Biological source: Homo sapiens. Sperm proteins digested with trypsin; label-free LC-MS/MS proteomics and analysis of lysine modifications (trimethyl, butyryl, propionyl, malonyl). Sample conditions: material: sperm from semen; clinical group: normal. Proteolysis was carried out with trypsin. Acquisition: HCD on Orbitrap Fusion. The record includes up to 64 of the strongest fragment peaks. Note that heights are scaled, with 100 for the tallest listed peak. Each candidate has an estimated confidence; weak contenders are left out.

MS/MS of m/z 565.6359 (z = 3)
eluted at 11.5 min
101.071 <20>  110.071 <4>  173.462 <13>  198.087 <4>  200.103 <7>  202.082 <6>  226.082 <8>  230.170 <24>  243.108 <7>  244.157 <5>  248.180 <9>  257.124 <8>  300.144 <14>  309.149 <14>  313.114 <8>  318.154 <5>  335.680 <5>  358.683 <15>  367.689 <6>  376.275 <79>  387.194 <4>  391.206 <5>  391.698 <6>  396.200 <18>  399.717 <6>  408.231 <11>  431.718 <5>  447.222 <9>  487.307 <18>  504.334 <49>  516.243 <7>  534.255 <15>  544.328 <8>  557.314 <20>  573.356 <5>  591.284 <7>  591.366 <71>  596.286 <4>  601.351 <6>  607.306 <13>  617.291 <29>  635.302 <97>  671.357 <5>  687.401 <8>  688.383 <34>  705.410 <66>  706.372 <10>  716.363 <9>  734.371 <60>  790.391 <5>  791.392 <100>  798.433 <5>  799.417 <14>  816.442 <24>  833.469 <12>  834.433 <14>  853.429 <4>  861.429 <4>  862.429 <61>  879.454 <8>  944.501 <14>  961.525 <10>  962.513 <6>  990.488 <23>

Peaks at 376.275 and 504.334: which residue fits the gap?
The gap comes to 128.059. The residue that fits is glutamine (Q), residue mass 128.059.

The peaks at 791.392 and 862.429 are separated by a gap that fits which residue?
The gap equals 71.037 and corresponds to alanine (A), which has a residue mass of 71.037.

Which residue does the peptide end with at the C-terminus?
The residue is lysine (K).

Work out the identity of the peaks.
376.275: y1; 504.334: y2; 591.366: y3; 705.410: y4; 833.469: y5; 961.525: y7; 447.222: b2; 534.255: b3; 635.302: b4; 734.371: b5; 791.392: b6; 862.429: b7; 990.488: b8; 487.307: y2-NH3; 244.157: y2-NH3++; 573.356: y3-H2O; 687.401: y4-H2O; 688.383: y4-NH3; 816.442: y5-NH3; 408.231: y5-H2O++; 944.501: y7-NH3; 516.243: b3-H2O; 617.291: b4-H2O; 716.363: b5-H2O; 607.306: a4; 706.372: a5; 834.433: a7; 200.103: internal AQ; 202.082: internal NS; 243.108: internal QN; 257.124: internal GAQ; 101.071: Q immonium; 230.170: cleaved tag

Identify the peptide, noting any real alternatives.
- [+229.1629]-GC[+57.0215]STVGAQNSQK[+229.1629] | confident

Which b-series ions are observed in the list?
b2, b3, b4, b5, b6, b7 and b8.